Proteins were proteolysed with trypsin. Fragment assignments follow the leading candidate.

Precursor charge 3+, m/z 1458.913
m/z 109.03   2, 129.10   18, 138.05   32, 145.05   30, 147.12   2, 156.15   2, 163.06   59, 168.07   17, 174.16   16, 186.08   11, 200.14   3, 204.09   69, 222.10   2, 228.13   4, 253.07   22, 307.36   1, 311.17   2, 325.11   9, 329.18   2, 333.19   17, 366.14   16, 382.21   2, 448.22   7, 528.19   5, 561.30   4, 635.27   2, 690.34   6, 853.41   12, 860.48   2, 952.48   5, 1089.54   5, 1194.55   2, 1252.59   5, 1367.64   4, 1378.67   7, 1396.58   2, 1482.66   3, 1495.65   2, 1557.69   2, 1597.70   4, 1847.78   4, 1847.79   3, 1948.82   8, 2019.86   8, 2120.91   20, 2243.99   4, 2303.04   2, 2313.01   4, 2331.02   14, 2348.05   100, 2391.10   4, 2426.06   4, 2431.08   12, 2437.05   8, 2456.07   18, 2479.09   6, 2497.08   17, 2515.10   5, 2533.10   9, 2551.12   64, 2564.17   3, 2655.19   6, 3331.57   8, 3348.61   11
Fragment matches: 129.10 -> y_1-H2O; 138.05 -> oxonium HexNAc fragment; 168.07 -> oxonium HexNAc-2H2O; 186.08 -> oxonium HexNAc-H2O; 200.14 -> a_2; 204.09 -> oxonium HexNAc; 228.13 -> b_2; 311.17 -> b_3-H2O; 329.18 -> b_3; 333.19 -> y_2; 366.14 -> oxonium HexHexNAc; 382.21 -> b_4-H2O; 448.22 -> y_3; 528.19 -> oxonium Hex2HexNAc; 561.30 -> y_4; 690.34 -> y_5; 853.41 -> y_6; 952.48 -> y_7; 1089.54 -> y_8; 1252.59 -> y_9; 1367.64 -> y_10; 1396.58 -> b_12; 1482.66 -> y_11; 1495.65 -> b_13; 1597.70 -> y_12; 1847.78 -> y_14; 1948.82 -> y_15; 2019.86 -> y_16; 2120.91 -> y_17; 2348.05 -> Y0; 2551.12 -> Y1
Best match: N[Glycan:HexNAc2Hex10]LTATSYDDDYHVYEIDWK
Assignment confidence: 0.90
Monoisotopic mass: 4373.7151 Da | Intensity explained: 61% | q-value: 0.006 | Measured neutral mass: 4373.717 Da